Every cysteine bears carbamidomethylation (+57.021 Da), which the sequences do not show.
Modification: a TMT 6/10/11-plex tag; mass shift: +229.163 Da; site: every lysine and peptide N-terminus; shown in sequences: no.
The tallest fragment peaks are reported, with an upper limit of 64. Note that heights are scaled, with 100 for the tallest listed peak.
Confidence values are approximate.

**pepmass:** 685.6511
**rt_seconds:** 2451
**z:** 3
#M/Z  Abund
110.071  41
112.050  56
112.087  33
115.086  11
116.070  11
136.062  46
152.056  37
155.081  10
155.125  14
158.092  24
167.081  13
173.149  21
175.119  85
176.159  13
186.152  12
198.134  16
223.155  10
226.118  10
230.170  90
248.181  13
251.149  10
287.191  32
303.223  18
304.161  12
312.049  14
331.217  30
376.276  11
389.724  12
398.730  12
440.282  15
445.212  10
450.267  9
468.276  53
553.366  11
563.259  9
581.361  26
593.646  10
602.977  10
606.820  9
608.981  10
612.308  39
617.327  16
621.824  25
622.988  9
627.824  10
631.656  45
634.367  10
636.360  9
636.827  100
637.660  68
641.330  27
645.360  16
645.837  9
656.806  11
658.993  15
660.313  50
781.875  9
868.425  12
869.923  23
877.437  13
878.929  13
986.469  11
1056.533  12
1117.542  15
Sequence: THLGTGM[Oxidation]ERS[Phospho]PGAMER [75%]; or THLGTGMERS[Phospho]PGAM[Oxidation]ER [20%]
From protein: Focal adhesion kinase 1 (PTK2, Q05397); Measured neutral mass: 2053.931 Da
Peak assignments, assuming the first: y1 (175.119); y2 (304.161); y5 (563.259); y6 (660.313); b1 (331.217); b2 (468.276); b3 (581.361); b6(2+) (398.730); y1-NH3 (158.092); b2-H2O (450.267); b6-H2O(2+) (389.724); a1 (303.223); a2 (440.282); a3 (553.366); int. PGA (226.118); immonium H (110.071); immonium R-NH3 (112.087); tag ion (230.170)

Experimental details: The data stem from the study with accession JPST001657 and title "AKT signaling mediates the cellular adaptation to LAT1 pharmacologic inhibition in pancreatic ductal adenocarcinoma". This sample is of Homo sapiens origin. Peptides were produced with trypsin as the protease. Mass spectrometer: Q Exactive.